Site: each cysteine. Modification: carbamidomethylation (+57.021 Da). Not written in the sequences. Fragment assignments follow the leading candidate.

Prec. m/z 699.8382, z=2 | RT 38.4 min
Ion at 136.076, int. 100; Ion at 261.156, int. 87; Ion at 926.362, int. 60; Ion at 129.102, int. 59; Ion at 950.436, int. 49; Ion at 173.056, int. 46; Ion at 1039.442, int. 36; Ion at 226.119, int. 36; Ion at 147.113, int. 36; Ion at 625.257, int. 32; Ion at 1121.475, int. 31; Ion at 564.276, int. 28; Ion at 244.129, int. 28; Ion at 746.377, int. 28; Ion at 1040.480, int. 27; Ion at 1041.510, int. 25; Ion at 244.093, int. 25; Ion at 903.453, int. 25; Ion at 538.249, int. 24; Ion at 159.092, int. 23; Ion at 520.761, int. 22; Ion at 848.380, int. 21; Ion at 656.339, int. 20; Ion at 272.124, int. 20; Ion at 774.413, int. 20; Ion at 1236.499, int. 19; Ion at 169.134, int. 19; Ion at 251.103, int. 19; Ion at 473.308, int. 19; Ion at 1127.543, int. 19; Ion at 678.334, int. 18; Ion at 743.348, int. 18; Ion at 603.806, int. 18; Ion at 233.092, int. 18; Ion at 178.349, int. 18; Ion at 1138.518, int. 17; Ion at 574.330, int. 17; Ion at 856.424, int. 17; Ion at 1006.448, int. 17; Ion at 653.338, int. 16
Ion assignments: 147.11 y1 | 261.16 y2 | 473.31 y4 | 774.41 y6 | 903.45 y7 | 520.76 y8(2+) | 1127.54 y9 | 564.28 y9(2+) | 173.06 b1 | 272.12 b2 | 625.26 b5 | 926.36 b7 | 1039.44 b8 | 1138.52 b9 | 129.10 y1-H2O | 244.13 a2 | 159.09 imm W
Hits:
#1 [+43.0058]-EVSHEWDLVNK	90%
Mods: carbamylation on the N-terminus
Matched intensity: 49%
Neutral mass: 1397.662 Da
Order not fixed by the main ion series: W6-D7

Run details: The analysed material came from Arabidopsis thaliana. Recorded for this sample: material: whole seedlings; time: 11 days old. Protease for the digest: trypsin. Which instrument and fragmentation? Orbitrap Fusion Lumos and HCD.